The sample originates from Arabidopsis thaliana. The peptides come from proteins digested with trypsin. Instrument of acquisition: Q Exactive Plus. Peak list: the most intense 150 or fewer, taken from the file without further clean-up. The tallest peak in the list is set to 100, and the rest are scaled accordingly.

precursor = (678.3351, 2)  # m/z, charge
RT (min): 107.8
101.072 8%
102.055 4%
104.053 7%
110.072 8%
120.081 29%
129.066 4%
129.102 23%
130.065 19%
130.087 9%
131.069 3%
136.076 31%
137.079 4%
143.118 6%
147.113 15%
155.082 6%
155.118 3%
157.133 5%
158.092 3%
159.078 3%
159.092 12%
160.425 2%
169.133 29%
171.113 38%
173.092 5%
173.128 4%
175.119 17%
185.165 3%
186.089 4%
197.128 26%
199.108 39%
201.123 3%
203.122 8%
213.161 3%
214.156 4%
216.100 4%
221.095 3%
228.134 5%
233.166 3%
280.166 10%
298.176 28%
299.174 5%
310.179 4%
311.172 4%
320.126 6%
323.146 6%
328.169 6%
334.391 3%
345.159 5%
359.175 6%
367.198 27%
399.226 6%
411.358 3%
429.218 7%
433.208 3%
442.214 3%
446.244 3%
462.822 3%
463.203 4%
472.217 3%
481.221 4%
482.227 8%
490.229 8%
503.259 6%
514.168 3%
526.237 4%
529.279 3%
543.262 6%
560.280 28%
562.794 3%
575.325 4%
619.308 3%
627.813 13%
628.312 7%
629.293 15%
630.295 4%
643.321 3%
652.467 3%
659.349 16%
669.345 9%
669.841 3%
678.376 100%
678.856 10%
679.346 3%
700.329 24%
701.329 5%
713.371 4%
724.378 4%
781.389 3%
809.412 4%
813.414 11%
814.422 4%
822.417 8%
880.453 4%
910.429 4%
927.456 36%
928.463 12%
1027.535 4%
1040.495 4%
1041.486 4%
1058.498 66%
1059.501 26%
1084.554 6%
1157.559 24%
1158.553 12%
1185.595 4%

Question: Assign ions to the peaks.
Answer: {"147.113": "y1+", "310.179": "y2+", "367.198": "y3+", "482.227": "y4+", "629.293": "y5+", "700.329": "y6+", "813.414": "y7+", "927.456": "y8+", "1058.498": "y9+", "1157.559": "y10+", "627.813": "y11++", "199.108": "b2+", "298.176": "b3+", "429.218": "b4+", "543.262": "b5+", "129.102": "y1-H2O+", "130.087": "y1-NH3+", "910.429": "y8-NH3+", "1040.495": "y9-H2O+", "280.166": "b3-H2O+", "526.237": "b5-NH3+", "171.113": "a2+", "169.133": "internal-PV-CO", "197.128": "internal-PV", "228.134": "internal-NL", "320.126": "internal-FDG", "328.169": "internal-PVM", "345.159": "internal-VMN", "359.175": "internal-MNL", "442.214": "internal-PVMN", "104.053": "imm(M)", "120.081": "imm(F)", "136.076": "imm(Y)", "137.079": "imm(Y) M+1", "628.312": "y11++ M+1", "630.295": "y5+ M+1", "701.329": "y6+ M+1", "814.422": "y7+ M+1", "928.463": "y8+ M+1", "1059.501": "y9+ M+1", "1158.553": "y10+ M+1"}

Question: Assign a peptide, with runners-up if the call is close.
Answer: TPVMNLAFDGYK (99%)

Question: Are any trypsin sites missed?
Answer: Count: 0.